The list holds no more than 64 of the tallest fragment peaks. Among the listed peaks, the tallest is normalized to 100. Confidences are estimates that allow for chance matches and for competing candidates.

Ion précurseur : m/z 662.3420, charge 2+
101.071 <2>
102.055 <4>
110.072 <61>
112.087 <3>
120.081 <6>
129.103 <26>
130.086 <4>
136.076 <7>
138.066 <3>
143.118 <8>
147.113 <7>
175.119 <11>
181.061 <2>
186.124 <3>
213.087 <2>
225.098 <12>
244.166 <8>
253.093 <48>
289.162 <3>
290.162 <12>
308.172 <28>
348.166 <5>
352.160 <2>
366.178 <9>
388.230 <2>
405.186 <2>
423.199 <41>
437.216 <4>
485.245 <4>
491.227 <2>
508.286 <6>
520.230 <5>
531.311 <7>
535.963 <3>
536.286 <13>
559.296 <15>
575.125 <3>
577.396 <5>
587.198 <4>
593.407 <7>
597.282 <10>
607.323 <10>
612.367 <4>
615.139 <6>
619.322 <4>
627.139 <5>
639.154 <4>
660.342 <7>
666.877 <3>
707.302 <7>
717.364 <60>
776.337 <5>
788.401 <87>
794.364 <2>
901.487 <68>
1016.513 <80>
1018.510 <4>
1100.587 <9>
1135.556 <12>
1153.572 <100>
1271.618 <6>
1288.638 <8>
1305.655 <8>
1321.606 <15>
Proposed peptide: AVHDLAGTGNVGGR 99%
Formula: C54H90N20O19 | Bonds covered: 10 of 13 | Protein's organism: Trypanosoma brucei
Annotation: y(12) at 1153.572, y(9) at 788.401, y(11) at 1016.513, y(10) at 901.487, imm H at 110.072, y(8) at 717.364, int. HD at 253.093, b(4) at 423.199, b(3) at 308.172, y(6) at 559.296, b(5) at 536.286, int. HD-CO at 225.098, y(12)-H2O at 1135.556, b(3)-H2O at 290.162, y(1) at 175.119, b(6) at 607.323, int. HDL at 366.178, a(2) at 143.118, y(7) at 660.342, a(5) at 508.286, y(5)-NH3 at 485.245, int. HDLA at 437.216, y(3) at 289.162, imm R-NH3 at 112.087, int. VHD at 352.160, y(4) at 388.230, b(4)-H2O at 405.186

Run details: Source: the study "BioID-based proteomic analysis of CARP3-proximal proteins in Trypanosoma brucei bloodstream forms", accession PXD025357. The specimen is from Trypanosoma brucei. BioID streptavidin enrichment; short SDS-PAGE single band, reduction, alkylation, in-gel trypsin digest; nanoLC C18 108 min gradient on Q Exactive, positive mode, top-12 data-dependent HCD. Sample conditions: material: cells; time: bloodstream form. Proteolysis: trypsin. For these measurements the instrument was Q Exactive. Peaks come from MaxQuant's processed lists, in which most multiply charged fragments are given as 1+.